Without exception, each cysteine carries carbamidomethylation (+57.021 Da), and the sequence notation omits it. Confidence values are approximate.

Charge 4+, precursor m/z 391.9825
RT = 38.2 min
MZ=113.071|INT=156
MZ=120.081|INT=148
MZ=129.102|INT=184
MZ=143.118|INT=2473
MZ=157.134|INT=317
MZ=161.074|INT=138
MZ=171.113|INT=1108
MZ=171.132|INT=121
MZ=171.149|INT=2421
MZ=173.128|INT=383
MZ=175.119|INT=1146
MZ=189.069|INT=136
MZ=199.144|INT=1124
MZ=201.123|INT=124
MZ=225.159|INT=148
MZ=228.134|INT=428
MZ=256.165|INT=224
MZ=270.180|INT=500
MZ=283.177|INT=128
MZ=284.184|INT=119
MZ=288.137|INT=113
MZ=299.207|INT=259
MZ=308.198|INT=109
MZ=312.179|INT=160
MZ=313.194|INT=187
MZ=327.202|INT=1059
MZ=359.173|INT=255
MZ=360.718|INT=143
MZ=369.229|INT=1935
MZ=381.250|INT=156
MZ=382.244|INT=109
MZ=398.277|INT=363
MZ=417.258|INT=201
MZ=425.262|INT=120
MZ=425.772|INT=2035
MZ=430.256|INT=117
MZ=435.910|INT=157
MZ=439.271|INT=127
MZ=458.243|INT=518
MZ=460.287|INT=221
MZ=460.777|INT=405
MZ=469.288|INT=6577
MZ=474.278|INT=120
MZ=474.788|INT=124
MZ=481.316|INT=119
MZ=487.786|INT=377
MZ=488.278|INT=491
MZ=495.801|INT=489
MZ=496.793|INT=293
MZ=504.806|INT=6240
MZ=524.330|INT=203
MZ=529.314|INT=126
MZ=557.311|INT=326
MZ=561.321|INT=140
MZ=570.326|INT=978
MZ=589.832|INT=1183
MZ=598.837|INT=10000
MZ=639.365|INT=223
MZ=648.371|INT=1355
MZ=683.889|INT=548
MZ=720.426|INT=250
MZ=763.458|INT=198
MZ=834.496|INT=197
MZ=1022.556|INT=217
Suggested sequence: VVAVGMASLGRVLHR
Conf.: 99%
Theoretical neutral mass: 1563.9032 Da | Observed mass: 1563.901 Da
Matched peaks:
MZ=113.071|INT=156 ?
MZ=120.081|INT=148 ?
MZ=129.102|INT=184 ?
MZ=143.118|INT=2473 internal-VA-CO
MZ=157.134|INT=317 ?
MZ=161.074|INT=138 internal-GM-CO
MZ=171.113|INT=1108 internal-VA
MZ=171.132|INT=121 ?
MZ=171.149|INT=2421 a2+
MZ=173.128|INT=383 internal-SL-CO
MZ=175.119|INT=1146 y1+
MZ=189.069|INT=136 internal-GM
MZ=199.144|INT=1124 b2+
MZ=201.123|INT=124 internal-SL
MZ=225.159|INT=148 ?
MZ=228.134|INT=428 internal-AVG
MZ=256.165|INT=224 ?
MZ=270.180|INT=500 b3+
MZ=283.177|INT=128 ?
MZ=284.184|INT=119 y7+++
MZ=288.137|INT=113 internal-VGM
MZ=299.207|INT=259 ?
MZ=308.198|INT=109 ?
MZ=312.179|INT=160 y2+
MZ=313.194|INT=187 y8+++
MZ=327.202|INT=1059 internal-VAVG
MZ=359.173|INT=255 internal-AVGM
MZ=360.718|INT=143 y6-NH3++
MZ=369.229|INT=1935 y6++
MZ=381.250|INT=156 ?
MZ=382.244|INT=109 ?
MZ=398.277|INT=363 ?
MZ=417.258|INT=201 y7-NH3++
MZ=425.262|INT=120 y3+
MZ=425.772|INT=2035 y7++
MZ=430.256|INT=117 ?
MZ=435.910|INT=157 ?
MZ=439.271|INT=127 ?
MZ=458.243|INT=518 ?
MZ=460.287|INT=221 y8-H2O++
MZ=460.777|INT=405 y8-NH3++
MZ=469.288|INT=6577 y8++
MZ=474.278|INT=120 ?
MZ=474.788|INT=124 ?
MZ=481.316|INT=119 ?
MZ=487.786|INT=377 ?
MZ=488.278|INT=491 ?
MZ=495.801|INT=489 y9-H2O++
MZ=496.793|INT=293 ?
MZ=504.806|INT=6240 y9++
MZ=524.330|INT=203 y4+
MZ=529.314|INT=126 a6+
MZ=557.311|INT=326 b6+
MZ=561.321|INT=140 y10-H2O++
MZ=570.326|INT=978 y10++
MZ=589.832|INT=1183 y11-H2O++
MZ=598.837|INT=10000 y11++
MZ=639.365|INT=223 y12-H2O++
MZ=648.371|INT=1355 y12++
MZ=683.889|INT=548 y13++
MZ=720.426|INT=250 y6-NH3+
MZ=763.458|INT=198 ?
MZ=834.496|INT=197 ?
MZ=1022.556|INT=217 ?

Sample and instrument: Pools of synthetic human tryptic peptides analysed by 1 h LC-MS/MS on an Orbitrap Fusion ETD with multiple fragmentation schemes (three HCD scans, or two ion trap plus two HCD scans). The sample: run type: standard. Peptide fragmentation: HCD. These are synthetic peptides, not a digest.